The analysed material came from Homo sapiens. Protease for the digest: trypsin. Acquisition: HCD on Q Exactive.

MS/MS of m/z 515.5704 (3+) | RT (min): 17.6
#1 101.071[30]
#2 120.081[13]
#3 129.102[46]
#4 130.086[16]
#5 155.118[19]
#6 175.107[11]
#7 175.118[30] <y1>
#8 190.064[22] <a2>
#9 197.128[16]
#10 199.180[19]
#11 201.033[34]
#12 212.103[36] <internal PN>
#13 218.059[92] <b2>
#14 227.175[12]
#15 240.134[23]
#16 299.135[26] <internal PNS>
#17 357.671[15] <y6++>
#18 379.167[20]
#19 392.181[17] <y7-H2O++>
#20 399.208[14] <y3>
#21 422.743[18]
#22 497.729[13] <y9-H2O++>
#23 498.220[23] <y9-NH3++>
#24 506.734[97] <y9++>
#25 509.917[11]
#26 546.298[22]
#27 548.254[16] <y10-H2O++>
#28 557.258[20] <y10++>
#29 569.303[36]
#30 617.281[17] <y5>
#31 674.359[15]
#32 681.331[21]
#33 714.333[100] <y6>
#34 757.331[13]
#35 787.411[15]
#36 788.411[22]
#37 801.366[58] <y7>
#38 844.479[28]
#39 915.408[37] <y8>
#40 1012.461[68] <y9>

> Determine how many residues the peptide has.
Peptide length = 14 residues.

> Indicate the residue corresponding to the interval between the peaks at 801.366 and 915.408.
The spacing of 114.042 matches asparagine (N), whose residue mass is 114.043.

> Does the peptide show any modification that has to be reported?
Yes, carbamidomethylation on C2.

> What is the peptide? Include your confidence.
GC[+57.0215]LTTPNSPSMHSR
Conf.: 0.99